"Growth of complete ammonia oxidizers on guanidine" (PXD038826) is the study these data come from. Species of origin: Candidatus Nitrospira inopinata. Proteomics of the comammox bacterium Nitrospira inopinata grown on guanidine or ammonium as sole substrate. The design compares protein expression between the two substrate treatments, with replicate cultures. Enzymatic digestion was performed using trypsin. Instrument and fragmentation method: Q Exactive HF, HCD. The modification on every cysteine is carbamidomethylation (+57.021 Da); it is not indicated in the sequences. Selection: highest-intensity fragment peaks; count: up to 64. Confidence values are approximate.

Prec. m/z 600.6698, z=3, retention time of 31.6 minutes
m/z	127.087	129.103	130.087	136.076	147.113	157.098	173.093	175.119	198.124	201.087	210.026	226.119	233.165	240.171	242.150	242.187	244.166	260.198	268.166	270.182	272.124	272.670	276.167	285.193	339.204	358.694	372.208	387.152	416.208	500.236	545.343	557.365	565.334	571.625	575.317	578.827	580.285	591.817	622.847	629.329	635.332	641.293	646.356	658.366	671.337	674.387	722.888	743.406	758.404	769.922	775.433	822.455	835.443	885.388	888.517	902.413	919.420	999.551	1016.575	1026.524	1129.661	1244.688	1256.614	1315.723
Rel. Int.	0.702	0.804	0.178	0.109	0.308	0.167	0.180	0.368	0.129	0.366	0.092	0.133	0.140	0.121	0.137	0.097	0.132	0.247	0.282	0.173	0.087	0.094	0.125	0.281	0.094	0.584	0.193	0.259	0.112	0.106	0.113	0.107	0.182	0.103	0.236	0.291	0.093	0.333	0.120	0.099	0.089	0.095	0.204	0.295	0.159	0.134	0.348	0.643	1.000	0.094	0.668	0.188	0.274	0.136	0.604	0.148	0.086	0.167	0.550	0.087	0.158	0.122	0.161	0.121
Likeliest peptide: [Carbamyl]-IKAEADIQITEREIK [tentative, 60%]; else IK[Carbamyl]AEADIQITEREIK [doubtful, 25%]
Too few site-determining ions to place the modification firmly.
Protein match: Periplasmic heavy metal sensor (NITINOP_2655, A0A0S4KYV7) | Protein positions: 89-103 | Protein's organism: Candidatus Nitrospira | Measured neutral mass: 1798.988 Da
Peak annotations for the leading candidate:
129.10 → a1
130.09 → y1-NH3
147.11 → y1
157.10 → b1
173.09 → int AE-CO
201.09 → int AE
242.15 → int IQ
242.19 → y2-H2O
260.20 → y2
268.17 → b2-NH3
272.12 → int AEA
285.19 → b2
339.20 → b3-NH3
387.15 → int AEAD
545.34 → y4
565.33 → y9(2+)
622.85 → y10(2+)
658.37 → y11(2+)
671.34 → b6
674.39 → y5
722.89 → y12(2+)
758.40 → y13(2+)
775.43 → y6
822.46 → y14(2+)
888.52 → y7
999.55 → y8-NH3
1016.58 → y8
1129.66 → y9
1244.69 → y10
1315.72 → y11